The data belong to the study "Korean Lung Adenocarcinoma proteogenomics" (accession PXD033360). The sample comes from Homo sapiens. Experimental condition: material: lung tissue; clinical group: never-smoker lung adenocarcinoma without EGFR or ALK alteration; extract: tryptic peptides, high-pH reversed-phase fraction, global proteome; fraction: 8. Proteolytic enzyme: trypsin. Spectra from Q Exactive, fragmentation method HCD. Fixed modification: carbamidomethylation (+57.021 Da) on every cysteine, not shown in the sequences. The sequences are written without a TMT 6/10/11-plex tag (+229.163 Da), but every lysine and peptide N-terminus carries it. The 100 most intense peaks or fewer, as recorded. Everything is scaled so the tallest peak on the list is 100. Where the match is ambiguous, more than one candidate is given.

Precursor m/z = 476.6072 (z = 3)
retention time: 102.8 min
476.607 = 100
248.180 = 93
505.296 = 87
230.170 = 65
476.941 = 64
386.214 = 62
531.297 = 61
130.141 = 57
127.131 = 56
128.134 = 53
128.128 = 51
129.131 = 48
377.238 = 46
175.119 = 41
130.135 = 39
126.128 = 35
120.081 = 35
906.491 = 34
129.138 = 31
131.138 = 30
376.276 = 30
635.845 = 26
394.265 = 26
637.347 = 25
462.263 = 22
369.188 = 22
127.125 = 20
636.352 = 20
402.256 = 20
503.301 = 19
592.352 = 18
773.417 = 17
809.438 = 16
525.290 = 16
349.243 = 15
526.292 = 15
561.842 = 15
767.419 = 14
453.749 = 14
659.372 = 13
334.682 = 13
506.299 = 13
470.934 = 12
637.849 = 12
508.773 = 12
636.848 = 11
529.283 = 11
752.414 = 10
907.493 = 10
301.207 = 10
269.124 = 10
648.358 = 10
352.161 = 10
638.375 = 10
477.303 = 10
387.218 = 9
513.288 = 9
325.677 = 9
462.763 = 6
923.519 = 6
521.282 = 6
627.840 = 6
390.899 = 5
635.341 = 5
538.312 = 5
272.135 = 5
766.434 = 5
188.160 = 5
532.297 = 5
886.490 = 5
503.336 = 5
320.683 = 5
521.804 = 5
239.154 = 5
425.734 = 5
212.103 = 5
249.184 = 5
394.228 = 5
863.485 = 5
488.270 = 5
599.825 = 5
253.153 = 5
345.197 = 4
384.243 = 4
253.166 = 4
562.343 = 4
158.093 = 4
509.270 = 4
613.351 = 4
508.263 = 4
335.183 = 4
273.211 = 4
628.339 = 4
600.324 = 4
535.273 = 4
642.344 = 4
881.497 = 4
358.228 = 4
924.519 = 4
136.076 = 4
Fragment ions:
m/z 120.081: Imm-F
m/z 126.128: reporter
m/z 127.125: reporter
m/z 127.131: reporter
m/z 128.128: reporter
m/z 128.134: reporter
m/z 129.131: reporter
m/z 129.138: reporter
m/z 130.135: reporter
m/z 130.141: reporter
m/z 131.138: reporter
m/z 158.093: y1-NH3+
m/z 175.119: y1+
m/z 212.103: internal PN
m/z 230.170: whole tag
m/z 269.124: internal PGN
m/z 272.135: y2-NH3+
m/z 349.243: a1+
m/z 369.188: y3-NH3+
m/z 377.238: b1+
m/z 386.214: y3+
m/z 387.218: y3+ iso1
m/z 453.749: y8-NH3++
m/z 462.263: y8++
m/z 462.763: y8++ iso1
m/z 470.934: precursor-NH3+++
m/z 476.607: precursor+++
m/z 476.941: precursor+++ iso1
m/z 488.270: b2-NH3+
m/z 505.296: b2+
m/z 506.299: b2+ iso1
m/z 513.288: b7-NH3++
m/z 521.804: b7++
m/z 525.290: y4-NH3+
m/z 538.312: internal PGNLR
m/z 638.375: y5-NH3+
m/z 642.344: b4-NH3+
m/z 659.372: b4+
m/z 752.414: y6-NH3+
m/z 773.417: b5+
m/z 809.438: y7-NH3+
m/z 886.490: b6+
m/z 906.491: y8-NH3+
m/z 907.493: y8-NH3+ iso1
m/z 923.519: y8+
m/z 924.519: y8+ iso1
Proposed peptide: FQPGNLRPNR
Confidence: secure
Also possible: nothing close
Modified residues: only the fixed ones; Precursor error: +0.1 ppm; Intensity explained: 66%; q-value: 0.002; Organism: Homo sapiens; Measured neutral mass: 1426.800 Da; Order taken from the database: P3-G4, P8-N9